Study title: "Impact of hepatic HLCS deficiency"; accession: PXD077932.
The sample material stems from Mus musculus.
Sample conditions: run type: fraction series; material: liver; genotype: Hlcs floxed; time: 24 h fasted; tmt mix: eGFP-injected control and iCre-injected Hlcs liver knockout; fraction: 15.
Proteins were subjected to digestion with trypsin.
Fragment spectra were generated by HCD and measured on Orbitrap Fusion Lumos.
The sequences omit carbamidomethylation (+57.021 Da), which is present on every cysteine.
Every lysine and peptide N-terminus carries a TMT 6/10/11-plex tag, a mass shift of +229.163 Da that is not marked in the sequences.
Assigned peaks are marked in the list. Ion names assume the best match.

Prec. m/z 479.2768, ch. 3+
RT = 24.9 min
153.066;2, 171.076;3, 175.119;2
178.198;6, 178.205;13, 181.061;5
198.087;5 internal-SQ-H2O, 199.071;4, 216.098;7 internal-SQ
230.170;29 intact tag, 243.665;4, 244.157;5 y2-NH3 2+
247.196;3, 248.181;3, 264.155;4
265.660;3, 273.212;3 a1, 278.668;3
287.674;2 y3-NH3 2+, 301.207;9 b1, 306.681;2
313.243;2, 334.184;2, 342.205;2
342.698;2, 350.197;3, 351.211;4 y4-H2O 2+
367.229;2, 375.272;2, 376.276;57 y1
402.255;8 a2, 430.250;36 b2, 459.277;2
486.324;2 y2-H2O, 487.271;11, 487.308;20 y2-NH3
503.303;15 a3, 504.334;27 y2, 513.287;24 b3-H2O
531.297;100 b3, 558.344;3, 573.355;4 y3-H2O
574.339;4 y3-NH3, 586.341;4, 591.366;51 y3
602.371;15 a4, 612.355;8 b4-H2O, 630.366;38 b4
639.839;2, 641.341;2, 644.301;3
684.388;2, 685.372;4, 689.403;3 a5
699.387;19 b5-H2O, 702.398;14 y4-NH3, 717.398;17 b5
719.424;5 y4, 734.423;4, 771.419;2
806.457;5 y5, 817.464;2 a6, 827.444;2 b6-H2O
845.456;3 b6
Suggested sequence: AETVSQSQK, probability 99%
Modifications: only the fixed ones
Elemental formula: C55[13C]8H108N14[15N]2O21
Monoisotopic mass: 1434.8084 Da
Error: +0.1 ppm
Explained intensity: 83%
Species: Mus musculus
Precursor neutral mass: 1434.809 Da